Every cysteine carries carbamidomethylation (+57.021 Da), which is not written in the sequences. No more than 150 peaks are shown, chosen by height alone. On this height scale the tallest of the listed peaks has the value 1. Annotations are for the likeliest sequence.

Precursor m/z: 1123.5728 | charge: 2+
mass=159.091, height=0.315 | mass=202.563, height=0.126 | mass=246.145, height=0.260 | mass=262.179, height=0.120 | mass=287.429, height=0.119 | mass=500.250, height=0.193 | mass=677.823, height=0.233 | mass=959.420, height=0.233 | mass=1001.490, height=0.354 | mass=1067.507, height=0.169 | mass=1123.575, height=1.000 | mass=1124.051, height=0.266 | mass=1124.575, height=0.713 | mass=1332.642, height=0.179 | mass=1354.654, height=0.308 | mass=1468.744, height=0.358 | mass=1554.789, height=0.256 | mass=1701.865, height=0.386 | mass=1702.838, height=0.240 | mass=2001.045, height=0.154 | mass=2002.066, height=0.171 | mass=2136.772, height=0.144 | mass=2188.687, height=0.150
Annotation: b16 at 1701.865 | imm(W) at 159.091 | b13 at 1354.654 | y2 at 246.145 | b15 at 1554.789 | b13++ at 677.823 | b4 at 500.250 | b18 at 2001.045
Proposed peptides:
1. LDRDPASGTALQEISFWLNL, probability 90%
Calculated mass: 2245.1379 Da; Precursor mass error: -3.0 ppm; Residues the ladder does not order: L1-D4, P5-E13, I14-S15, W17-L18, N19-L20

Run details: Biological source: Cricetulus griseus. Sample details: strain: CHO-K1 (monoclonal antibody producing); material: cells; medium: SFM-II; treatment: temperature shift to 31 °C. For digestion, trypsin was used. Instrument: Orbitrap Eclipse, HCD.